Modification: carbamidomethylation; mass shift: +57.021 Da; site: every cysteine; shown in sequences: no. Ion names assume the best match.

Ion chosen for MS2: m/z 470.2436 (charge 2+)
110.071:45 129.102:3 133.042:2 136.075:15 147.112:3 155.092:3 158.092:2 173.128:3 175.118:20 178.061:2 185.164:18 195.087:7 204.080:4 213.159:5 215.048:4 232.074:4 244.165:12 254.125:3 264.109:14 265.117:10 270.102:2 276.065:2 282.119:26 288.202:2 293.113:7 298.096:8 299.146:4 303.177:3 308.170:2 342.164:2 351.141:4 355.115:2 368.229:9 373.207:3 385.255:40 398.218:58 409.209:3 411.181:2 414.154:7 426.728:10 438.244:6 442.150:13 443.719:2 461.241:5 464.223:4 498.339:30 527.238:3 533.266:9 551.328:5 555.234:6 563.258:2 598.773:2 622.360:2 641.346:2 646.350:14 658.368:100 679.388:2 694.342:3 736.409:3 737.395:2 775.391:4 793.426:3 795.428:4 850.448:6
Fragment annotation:
175.118: y(1) +R
288.202: y(2) +L
385.255: y(3) +P
498.339: y(4) +I
658.368: y(5) +C
795.428: y(6) +H
398.218: y(6) 2+
426.728: y(7) 2+ +G
282.119: b(3) +SGH
442.150: b(4) +C
555.234: b(5) +I
158.092: y(1)-NH3
368.229: y(3)-NH3
641.346: y(5)-NH3
264.109: b(3)-H2O
254.125: a(3)
414.154: a(4)
527.238: a(5)
461.241: p-H2O 2+
195.087: int. GH
270.102: int. HC-CO
298.096: int. HC
355.115: int. GHC
411.181: int. HCI
110.071: immonium H
133.042: immonium C(cam)
Proposed peptides:
1. SGHCIPLR - 99%
Mods: only the fixed ones
Monoisotopic mass: 938.4756 Da
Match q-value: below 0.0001
Source protein: Prolow-density lipoprotein receptor-related protein 1 (LRP1, Q07954)
Protein positions: 3622-3629
Observed mass: 938.473 Da

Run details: The sample originates from Homo sapiens. Sample conditions: material: retinal pigment epithelium, organelle-enriched fraction; clinical group: early AMD (Minnesota Grading System stage 2). Digestion protease: trypsin. Measured on Orbitrap Fusion Lumos.